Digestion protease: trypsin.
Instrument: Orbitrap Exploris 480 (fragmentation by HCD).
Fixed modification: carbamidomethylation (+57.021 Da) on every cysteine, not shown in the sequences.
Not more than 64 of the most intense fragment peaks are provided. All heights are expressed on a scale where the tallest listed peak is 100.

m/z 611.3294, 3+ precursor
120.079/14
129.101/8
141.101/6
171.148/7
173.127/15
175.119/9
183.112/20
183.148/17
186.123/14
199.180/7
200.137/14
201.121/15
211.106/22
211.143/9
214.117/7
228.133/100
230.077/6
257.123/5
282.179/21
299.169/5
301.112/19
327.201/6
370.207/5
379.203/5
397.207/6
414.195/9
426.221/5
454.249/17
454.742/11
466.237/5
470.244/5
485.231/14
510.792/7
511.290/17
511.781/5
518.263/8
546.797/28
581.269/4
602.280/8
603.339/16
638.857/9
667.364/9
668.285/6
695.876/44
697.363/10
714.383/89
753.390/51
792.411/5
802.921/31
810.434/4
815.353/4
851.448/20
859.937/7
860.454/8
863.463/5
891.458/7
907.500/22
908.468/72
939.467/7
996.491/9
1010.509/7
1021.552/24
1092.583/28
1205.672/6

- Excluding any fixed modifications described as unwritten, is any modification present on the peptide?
  No, none.

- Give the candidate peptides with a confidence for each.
  LNVDGGAIALGHPVGASGAR [0.99]

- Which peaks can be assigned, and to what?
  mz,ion
228.133,b2
714.383,y8
908.468,y10
753.390,y17++
695.876,y16++
802.921,y18++
546.797,y12++
1092.583,y12
1021.552,y11
907.500,b10-NH3
211.106,b2-NH3
851.448,y9
301.112,internal-DGGA
603.339,y13++
200.137,a2
186.123,internal-NV-CO
454.742,y10++
697.363,y8-NH3
667.364,y15++
175.119,y1
638.857,y14++
518.263,y6
891.458,y10-NH3
214.117,internal-NV
859.937,y19++
1205.672,y13
230.077,internal-DGG
327.201,b3
299.169,internal-GGAI
426.221,y9++

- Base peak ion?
  The ion b2 gives the peak at m/z 228.133; it corresponds to the first 2 residues (LN), charge 1+.

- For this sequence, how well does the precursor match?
  The calculated m/z equals 611.3306; accordingly, the error equals -2.0 ppm.

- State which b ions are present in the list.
  b2 and b3.